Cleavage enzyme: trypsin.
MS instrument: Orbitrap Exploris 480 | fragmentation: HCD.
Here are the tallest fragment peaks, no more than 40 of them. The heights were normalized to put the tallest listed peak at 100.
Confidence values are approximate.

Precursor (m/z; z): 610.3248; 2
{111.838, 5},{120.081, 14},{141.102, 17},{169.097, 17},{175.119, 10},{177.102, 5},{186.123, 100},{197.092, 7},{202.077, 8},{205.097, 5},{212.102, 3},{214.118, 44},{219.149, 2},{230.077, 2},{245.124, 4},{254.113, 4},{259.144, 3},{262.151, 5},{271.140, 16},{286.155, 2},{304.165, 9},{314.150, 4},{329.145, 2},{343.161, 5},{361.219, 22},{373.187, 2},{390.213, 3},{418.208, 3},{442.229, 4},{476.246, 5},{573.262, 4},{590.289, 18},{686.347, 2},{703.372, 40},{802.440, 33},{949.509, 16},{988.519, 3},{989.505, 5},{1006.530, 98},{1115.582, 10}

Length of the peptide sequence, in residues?
The peptide has 11 residues.

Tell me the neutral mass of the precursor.
That works out to 1218.635 Da: (m/z − 1.00728) × 2.

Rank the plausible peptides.
NVGFVLNDVSR
Confidence: confident

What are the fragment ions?
120.081 imm F, 175.119 y_1, 177.102 internal-GF-CO, 186.123 a_2, 197.092 b_2-NH3, 205.097 internal-GF, 214.118 b_2, 230.077 internal-ND, 245.124 y_2-NH3, 254.113 b_3-NH3, 262.151 y_2, 271.140 b_3, 304.165 internal-VGF, 329.145 internal-NDV, 343.161 internal-LND, 361.219 y_3, 390.213 a_4, 418.208 b_4, 442.229 internal-VLND, 476.246 y_4, 573.262 y_5-NH3, 590.289 y_5, 686.347 y_6-NH3, 703.372 y_6, 802.440 y_7, 949.509 y_8, 988.519 y_9-H2O, 989.505 y_9-NH3, 1006.530 y_9

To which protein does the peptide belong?
non-specific protein-tyrosine kinase (EG352_10420, A0AAD1DWC8, Chryseobacterium indologenes), residues 759 to 769 (shared; other genes: 1).

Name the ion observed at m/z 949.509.
It is y_8 at m/z 949.509: the last 8 residues (FVLNDVSR), charge 1+.

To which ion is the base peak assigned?
At m/z 186.123 the ion is a_2, which denotes the first 2 residues (NV), charge 1+, minus CO.